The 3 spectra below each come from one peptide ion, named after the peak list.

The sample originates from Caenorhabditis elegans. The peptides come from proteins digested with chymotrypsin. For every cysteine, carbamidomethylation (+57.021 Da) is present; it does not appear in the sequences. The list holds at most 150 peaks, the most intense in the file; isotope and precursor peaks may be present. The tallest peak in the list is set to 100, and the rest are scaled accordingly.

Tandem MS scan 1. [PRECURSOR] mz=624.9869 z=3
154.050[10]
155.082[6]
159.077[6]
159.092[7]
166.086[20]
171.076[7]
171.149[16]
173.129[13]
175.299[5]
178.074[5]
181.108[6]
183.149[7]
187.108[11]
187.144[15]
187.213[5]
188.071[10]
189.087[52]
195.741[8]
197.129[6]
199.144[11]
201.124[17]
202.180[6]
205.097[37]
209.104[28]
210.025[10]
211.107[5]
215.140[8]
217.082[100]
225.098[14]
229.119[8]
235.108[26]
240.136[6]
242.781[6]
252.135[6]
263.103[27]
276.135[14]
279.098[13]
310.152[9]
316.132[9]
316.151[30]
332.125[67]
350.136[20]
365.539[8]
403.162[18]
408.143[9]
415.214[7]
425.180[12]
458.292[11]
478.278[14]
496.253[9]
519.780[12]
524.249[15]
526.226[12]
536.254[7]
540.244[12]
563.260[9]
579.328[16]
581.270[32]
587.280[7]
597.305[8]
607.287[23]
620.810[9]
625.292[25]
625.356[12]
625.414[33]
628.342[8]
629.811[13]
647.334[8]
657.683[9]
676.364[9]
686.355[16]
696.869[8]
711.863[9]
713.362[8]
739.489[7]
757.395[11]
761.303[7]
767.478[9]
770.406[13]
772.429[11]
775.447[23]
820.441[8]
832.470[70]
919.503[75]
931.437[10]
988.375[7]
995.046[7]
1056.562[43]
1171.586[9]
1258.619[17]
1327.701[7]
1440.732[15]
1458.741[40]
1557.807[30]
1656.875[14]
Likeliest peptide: SEVVSLSDHSGPVTGVRF
Match confidence: secure
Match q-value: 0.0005
Peak assignments: [(166.09, "y1"), (478.28, "y4"), (579.33, "y5"), (775.45, "y7"), (832.47, "y8"), (919.50, "y9"), (1056.56, "y10"), (1171.59, "y11"), (1258.62, "y12"), (629.81, "y12++"), (686.36, "y13++"), (1458.74, "y14"), (1557.81, "y15"), (1656.88, "y16"), (217.08, "b2"), (316.15, "b3"), (519.78, "y10-H2O++"), (620.81, "y12-H2O++"), (1440.73, "y14-H2O"), (770.41, "y15-H2O++"), (189.09, "a2"), (155.08, "int. GP"), (159.08, "int. TG"), (171.15, "int. VV-CO"), (173.13, "int. SL-CO"), (187.11, "int. VS"), (197.13, "int. PV"), (199.14, "int. VV"), (201.12, "int. SL"), (211.11, "int. EV-H2O"), (225.10, "int. HS"), (229.12, "int. EV")]

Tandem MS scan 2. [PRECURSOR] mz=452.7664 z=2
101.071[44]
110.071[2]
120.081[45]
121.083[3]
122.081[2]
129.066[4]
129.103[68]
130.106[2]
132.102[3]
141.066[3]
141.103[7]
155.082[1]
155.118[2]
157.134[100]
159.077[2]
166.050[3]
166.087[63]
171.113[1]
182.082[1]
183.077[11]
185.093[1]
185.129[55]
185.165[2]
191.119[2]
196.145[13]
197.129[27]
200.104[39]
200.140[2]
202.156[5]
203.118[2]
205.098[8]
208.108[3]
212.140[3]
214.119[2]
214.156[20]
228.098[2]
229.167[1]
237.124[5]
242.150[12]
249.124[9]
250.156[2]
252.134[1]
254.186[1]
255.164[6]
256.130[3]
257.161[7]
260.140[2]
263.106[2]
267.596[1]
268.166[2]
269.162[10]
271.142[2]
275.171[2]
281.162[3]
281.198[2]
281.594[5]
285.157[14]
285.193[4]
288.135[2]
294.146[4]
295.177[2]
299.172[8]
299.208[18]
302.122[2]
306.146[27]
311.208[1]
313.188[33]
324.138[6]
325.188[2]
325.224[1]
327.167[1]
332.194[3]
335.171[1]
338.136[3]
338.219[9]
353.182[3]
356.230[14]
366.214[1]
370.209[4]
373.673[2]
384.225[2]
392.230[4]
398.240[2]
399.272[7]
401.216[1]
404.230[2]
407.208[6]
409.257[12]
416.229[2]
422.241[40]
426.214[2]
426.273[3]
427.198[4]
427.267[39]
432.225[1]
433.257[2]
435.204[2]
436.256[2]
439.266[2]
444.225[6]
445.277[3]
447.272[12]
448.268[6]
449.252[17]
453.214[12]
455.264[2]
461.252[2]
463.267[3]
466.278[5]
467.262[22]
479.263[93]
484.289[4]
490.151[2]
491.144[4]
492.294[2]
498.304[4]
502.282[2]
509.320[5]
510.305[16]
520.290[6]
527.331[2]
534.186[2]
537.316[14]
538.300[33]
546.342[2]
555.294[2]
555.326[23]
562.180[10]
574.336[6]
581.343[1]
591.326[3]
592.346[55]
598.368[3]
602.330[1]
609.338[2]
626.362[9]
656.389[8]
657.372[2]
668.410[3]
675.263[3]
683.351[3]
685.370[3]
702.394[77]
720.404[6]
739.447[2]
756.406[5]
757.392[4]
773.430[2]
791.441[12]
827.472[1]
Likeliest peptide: LAQLGKGAF
Match confidence: secure
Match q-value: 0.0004
Peak assignments: [(166.09, "y1"), (237.12, "y2"), (294.15, "y3"), (422.24, "y4"), (479.26, "y5"), (592.35, "y6"), (720.40, "y7"), (791.44, "y8"), (185.13, "b2"), (313.19, "b3"), (426.27, "b4"), (668.41, "b7"), (739.45, "b8"), (404.23, "y4-H2O"), (295.18, "b3-H2O"), (157.13, "a2"), (285.19, "a3"), (257.16, "int. KGA"), (299.17, "int. QLG"), (299.21, "int. LGK"), (356.23, "int. LGKG"), (370.21, "int. AQLG"), (427.27, "int. QLGK"), (101.07, "imm. Q"), (120.08, "imm. F"), (121.08, "imm. F isotope")]

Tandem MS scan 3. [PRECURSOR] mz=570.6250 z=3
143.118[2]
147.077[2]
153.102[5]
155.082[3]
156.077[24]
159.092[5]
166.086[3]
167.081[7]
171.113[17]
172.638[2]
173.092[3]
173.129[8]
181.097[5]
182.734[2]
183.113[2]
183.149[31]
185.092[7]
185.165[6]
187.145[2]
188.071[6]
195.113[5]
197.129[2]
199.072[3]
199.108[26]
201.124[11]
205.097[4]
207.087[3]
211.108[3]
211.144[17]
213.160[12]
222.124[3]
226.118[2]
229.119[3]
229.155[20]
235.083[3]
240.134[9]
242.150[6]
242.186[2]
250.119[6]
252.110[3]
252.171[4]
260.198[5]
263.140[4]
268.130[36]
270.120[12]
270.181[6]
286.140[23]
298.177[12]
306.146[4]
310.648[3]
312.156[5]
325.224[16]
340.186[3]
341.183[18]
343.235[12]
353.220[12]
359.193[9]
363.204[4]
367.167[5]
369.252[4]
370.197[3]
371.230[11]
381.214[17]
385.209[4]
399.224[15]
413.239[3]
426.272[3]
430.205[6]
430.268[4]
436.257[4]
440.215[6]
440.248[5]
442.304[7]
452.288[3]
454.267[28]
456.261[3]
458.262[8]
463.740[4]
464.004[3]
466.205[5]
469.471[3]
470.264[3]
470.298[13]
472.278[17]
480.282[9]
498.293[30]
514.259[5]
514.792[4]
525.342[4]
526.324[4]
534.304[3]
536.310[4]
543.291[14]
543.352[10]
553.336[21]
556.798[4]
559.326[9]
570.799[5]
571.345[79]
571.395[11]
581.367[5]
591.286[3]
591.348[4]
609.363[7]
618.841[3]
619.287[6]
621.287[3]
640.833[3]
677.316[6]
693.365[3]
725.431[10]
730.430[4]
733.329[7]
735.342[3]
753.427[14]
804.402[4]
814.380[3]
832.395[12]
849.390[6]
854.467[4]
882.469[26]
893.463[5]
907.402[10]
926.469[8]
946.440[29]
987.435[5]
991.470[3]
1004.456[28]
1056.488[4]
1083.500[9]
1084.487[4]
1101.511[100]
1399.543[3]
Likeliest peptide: TPSLPIPPTEGHNVNH
Match confidence: secure
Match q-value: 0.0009
Peak assignments: [(156.08, "y1"), (270.12, "y2"), (310.65, "y5++"), (677.32, "y6"), (907.40, "y8"), (1004.46, "y9"), (1101.51, "y10"), (199.11, "b2"), (286.14, "b3"), (399.22, "b4"), (609.36, "b6"), (252.11, "y2-H2O"), (466.21, "y4-NH3"), (987.44, "y9-NH3"), (1083.50, "y10-H2O"), (1084.49, "y10-NH3"), (181.10, "b2-H2O"), (268.13, "b3-H2O"), (381.21, "b4-H2O"), (591.35, "b6-H2O"), (171.11, "a2"), (371.23, "a4"), (581.37, "a6"), (298.18, "int. PSL"), (619.29, "int. PPTEGH")]